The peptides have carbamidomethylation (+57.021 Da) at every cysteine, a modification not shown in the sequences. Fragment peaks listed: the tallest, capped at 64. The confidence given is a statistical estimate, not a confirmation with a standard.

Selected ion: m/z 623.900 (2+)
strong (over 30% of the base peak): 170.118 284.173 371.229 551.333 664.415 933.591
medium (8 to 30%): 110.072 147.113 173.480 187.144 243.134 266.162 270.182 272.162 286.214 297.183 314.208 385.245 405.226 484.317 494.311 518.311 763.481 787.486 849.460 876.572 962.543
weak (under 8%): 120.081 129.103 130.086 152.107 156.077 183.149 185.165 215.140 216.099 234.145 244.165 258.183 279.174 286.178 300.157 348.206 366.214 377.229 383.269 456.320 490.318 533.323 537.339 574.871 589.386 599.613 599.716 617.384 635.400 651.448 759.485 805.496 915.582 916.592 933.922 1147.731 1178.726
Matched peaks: Imm-H = 110.072 | y1-18 = 129.103 | y1-17 = 130.086 | y1 = 147.113 | int K[hydroxyisobutyryl]G-28 = 244.165 | y2-18 = 266.162 | int GLV = 270.182 | int K[hydroxyisobutyryl]G = 272.162 | y2 = 284.173 | a2 = 286.214 | b2-17 = 297.183 | b2 = 314.208 | int PIH = 348.206 | b3 = 371.229 | int GLVL = 383.269 | int K[hydroxyisobutyryl]GL = 385.245 | int GPIH = 405.226 | a4 = 456.320 | b4 = 484.317 | y4 = 494.311 | y5 = 551.333 | y6 = 664.415 | y7 = 763.481 | y8 = 876.572 | y9 = 933.591 | y10 = 1147.731
Candidates, best first:
#1 VK[hydroxyisobutyryl]GLVLGPIHK [90%]
Calculated monoisotopic mass: 1245.7809 Da
Share of listed intensity explained: 60%
Cleavages seen: 9 of 10
Neutral mass: 1245.785 Da

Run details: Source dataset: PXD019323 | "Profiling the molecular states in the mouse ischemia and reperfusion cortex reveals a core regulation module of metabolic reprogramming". Source organism: Mus musculus. Protein cleavage by trypsin. Setup: Q Exactive Plus, HCD.